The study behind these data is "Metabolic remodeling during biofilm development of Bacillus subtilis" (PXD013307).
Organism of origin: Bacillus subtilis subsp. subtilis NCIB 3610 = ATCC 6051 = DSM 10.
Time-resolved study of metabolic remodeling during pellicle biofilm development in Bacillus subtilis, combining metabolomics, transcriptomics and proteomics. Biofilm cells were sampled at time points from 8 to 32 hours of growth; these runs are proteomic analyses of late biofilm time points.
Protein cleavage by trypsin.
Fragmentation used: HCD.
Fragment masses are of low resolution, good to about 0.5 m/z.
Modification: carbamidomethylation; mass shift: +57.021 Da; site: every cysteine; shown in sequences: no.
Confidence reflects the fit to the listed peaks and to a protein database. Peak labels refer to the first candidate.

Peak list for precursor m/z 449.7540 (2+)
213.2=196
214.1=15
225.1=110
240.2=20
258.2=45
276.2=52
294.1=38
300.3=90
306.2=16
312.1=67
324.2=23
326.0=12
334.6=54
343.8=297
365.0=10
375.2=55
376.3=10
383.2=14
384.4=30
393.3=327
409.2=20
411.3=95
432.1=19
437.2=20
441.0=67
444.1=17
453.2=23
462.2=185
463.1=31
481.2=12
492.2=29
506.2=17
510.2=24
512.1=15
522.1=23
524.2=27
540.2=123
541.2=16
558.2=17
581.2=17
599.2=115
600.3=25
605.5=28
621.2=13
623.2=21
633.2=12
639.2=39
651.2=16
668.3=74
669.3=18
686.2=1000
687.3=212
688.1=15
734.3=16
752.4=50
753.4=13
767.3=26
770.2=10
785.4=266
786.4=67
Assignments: y_2 276.2, y_3 375.2, y_4 462.2, y_5 599.2, y_6 686.2, y_6^2 343.8, y_7 785.4, y_7^2 393.3, b_2 213.2, b_4 437.2, b_5 524.2, b_6 623.2, b_7 752.4, y_2-H2O 258.2, y_6-H2O 668.3, y_7-H2O 767.3, b_3 or y_5^2 300.3, y_3 M+1 376.3, y_4 M+1 463.1, y_5 M+1 600.3, y_6 M+1 687.3, b_7 M+1 753.4, y_7 M+1 786.4
Interpretation: IVSHSVEK [secure, 99%]
Mods: none
Calculated mass: 897.4920 Da
Share of listed intensity explained: 74%
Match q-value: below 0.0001
From protein: Peptide deformylase 2 (defB, Q45495)
Species: Bacillus subtilis
Neutral mass: 897.493 Da
Residues whose order the peaks leave open: none